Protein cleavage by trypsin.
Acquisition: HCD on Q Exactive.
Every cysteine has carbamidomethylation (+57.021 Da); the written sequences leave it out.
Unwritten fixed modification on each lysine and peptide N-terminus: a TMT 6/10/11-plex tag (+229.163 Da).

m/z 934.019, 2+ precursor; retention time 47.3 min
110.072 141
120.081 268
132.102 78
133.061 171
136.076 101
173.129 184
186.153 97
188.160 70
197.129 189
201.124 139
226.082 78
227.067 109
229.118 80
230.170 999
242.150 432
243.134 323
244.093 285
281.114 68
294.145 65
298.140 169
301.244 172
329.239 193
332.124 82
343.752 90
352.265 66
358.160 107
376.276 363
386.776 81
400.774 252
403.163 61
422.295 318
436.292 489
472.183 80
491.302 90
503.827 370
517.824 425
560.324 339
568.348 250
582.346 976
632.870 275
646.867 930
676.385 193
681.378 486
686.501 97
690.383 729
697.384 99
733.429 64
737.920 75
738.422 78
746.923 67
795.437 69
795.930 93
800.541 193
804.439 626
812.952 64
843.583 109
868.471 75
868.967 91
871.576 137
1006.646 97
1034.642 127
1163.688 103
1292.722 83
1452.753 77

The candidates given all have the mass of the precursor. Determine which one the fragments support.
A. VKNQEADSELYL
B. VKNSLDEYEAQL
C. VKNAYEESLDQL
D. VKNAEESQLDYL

Candidate C, VKNAYEESLDQL.

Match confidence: confident
Interpreted peaks:
132.102	y1
136.076	imm Y
173.129	SL-CO internal
201.124	SL internal
229.118	LD internal
230.170	whole tag
242.150	y2-H2O
243.134	y2-NH3
244.093	DQ internal
301.244	a1
329.239	b1
358.160	y3-NH3
582.346	b6^2
646.867	b7^2
681.378	b8-H2O^2
686.501	b2
690.383	b8^2
737.920	b9-H2O^2
738.422	b9-H2O^2 13C
746.923	b9^2
795.437	b10-H2O^2
795.930	b10-NH3^2
800.541	b3
804.439	b10^2
843.583	a4
868.471	b11^2
868.967	b11^2 13C
871.576	b4
1006.646	a5
1034.642	b5
1163.688	b6
1292.722	b7